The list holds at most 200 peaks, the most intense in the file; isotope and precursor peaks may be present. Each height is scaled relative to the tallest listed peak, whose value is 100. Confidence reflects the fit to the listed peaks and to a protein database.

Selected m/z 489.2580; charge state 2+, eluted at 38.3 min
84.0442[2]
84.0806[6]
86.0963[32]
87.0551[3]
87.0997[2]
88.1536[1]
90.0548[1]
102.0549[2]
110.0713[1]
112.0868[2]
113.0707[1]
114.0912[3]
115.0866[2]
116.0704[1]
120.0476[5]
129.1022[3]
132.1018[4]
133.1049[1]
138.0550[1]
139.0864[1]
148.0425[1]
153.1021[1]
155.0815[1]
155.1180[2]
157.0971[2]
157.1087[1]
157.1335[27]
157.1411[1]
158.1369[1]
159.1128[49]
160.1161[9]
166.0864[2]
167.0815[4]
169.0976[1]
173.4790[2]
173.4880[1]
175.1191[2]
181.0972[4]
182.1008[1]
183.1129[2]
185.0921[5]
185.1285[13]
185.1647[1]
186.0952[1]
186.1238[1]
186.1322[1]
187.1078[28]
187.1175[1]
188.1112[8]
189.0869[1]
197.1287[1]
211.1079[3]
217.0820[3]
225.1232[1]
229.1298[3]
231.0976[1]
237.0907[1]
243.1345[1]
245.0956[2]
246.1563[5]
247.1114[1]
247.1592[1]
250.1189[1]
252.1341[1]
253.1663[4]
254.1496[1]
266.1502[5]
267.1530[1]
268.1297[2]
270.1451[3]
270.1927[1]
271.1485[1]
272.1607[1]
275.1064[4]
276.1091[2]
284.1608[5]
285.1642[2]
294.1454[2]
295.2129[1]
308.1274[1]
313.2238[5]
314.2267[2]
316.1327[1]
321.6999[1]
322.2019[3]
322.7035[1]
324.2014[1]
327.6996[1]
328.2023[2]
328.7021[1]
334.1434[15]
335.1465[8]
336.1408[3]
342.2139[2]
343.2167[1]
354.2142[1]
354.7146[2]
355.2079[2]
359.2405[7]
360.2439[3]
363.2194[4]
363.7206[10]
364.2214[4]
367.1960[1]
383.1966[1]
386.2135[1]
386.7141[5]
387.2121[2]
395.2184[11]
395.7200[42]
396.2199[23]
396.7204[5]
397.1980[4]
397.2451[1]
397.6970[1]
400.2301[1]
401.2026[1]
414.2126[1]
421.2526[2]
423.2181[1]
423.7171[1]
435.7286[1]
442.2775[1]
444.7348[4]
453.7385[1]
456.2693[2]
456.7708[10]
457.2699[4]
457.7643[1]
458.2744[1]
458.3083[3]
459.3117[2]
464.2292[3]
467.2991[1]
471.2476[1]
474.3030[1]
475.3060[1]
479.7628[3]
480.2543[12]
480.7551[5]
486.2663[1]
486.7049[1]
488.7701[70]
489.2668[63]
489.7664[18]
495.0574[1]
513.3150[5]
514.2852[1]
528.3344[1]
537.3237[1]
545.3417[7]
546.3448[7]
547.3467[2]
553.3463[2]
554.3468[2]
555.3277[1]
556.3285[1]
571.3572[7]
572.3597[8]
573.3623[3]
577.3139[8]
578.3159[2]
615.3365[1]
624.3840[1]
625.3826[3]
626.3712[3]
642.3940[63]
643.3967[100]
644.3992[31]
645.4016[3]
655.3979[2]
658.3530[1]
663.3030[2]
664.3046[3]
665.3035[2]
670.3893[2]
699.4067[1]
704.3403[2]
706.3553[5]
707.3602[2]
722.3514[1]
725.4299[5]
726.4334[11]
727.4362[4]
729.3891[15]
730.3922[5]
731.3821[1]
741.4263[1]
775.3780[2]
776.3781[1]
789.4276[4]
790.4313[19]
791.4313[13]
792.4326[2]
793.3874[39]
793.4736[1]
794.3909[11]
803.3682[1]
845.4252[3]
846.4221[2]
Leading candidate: ALSELRAM[Oxidation]A - firm
Modified residues: oxidation on M8; Calculated mass: 976.5012 Da; Cleavages seen: 8 of 8; Protein: Fructose-2,6-bisphosphatase TIGAR (TIGAR, Q9NQ88); Location: 99-107; Observed mass: 976.501 Da; Residues the ladder does not order: none
Labelled peaks:
- 90.0548: y1
- 237.0907: y2
- 308.1274: y3
- 464.2292: y4
- 577.3139: y5
- 706.3553: y6
- 793.3874: y7
- 397.1980: y7²⁺
- 453.7385: y8²⁺
- 185.1285: b2
- 272.1607: b3
- 401.2026: b4
- 514.2852: b5
- 670.3893: b6
- 741.4263: b7
- 444.7348: b8²⁺
- 400.2301: y4-CH4SO
- 513.3150: y5-CH4SO
- 729.3891: y7-CH4SO
- 775.3780: y7-H2O
- 254.1496: b3-H2O
- 383.1966: b4-H2O
- 435.7286: b8-H2O²⁺
- 157.1335: a2
- 480.2543: p-H2O²⁺
- 486.2663: internal SELR
- 84.0442: E-H2O immonium
- 86.0963: L/I immonium
- 102.0549: E immonium
- 112.0868: R-NH3 immonium
- 87.0997: L/I immonium M+1
- 158.1369: a2 M+1
- 397.6970: y7²⁺ M+1
- 480.7551: p-H2O²⁺ M+1
- 578.3159: y5 M+1
- 707.3602: y6 M+1
- 730.3922: y7-CH4SO M+1
- 776.3781: y7-H2O M+1
- 794.3909: y7 M+1
Another precursor seems to contribute: SVM[Oxidation]PSVIRA (2+, m/z 488.27): b2 187.1078, y2 246.1563, b3 334.1434, y3 359.2405, y4 458.3083, y5 545.3417, y6 642.3940, y7 789.4276

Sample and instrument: Origin (species): Homo sapiens. Recorded for this sample: run type: fraction series; strain: SK-N-MC expressing HLA-A*02:01; material: cells; health: Ewing sarcoma; treatment: interferon gamma; dose: 100 IU/mL; time: 24 h; extract: HLA class I peptides (bb7.2 immunoprecipitation); fraction: 8. Protease digestion: not performed. Data were collected with HCD fragmentation on Orbitrap Fusion.